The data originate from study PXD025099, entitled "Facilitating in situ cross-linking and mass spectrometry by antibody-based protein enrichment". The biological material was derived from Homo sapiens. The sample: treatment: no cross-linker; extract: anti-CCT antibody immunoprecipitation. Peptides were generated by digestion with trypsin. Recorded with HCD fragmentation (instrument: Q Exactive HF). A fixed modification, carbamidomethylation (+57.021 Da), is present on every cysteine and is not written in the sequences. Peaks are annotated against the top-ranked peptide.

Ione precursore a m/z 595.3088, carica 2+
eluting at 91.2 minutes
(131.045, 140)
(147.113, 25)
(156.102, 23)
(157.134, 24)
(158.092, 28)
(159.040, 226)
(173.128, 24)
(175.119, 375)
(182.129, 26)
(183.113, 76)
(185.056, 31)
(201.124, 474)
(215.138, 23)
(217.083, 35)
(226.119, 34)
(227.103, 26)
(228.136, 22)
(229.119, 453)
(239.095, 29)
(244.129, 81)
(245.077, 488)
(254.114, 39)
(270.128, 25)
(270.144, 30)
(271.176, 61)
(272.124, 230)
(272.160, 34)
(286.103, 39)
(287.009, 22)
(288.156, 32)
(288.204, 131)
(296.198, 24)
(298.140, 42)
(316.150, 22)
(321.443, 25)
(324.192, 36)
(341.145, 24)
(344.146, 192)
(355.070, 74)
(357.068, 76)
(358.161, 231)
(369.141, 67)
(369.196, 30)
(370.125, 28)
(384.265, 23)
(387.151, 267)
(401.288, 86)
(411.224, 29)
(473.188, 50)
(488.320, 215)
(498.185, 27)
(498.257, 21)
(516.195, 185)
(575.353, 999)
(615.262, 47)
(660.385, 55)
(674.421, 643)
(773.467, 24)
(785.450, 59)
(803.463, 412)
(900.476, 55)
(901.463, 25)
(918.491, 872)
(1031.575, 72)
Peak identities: {"a1": 131.045, "y1-17": 158.092, "b1": 159.040, "internal SL-28": 173.128, "y1": 175.119, "internal SL-18": 183.113, "internal SL": 201.124, "internal DE-28": 217.083, "internal ID": 229.119, "a2": 244.129, "internal DE": 245.077, "b2-18": 254.114, "internal SSL-18": 270.144, "y2-17": 271.176, "b2": 272.124, "internal SSL": 288.156, "y2": 288.204, "internal EVS-18": 298.140, "internal EVS": 316.150, "internal DEV": 344.146, "internal IDE": 358.161, "b3-18": 369.141, "y3-17": 384.265, "b3": 387.151, "y3": 401.288, "y4": 488.320, "b4-18": 498.185, "b4": 516.195, "y5": 575.353, "b5": 615.262, "y6": 674.421, "y7-18": 785.450, "y7": 803.463, "y8-18": 900.476, "y8-17": 901.463, "y8": 918.491, "y9": 1031.575}
Possible identities:
1. (+43.01)-DIDEVSSLLR	0.80
Neutral mass: 1188.603 Da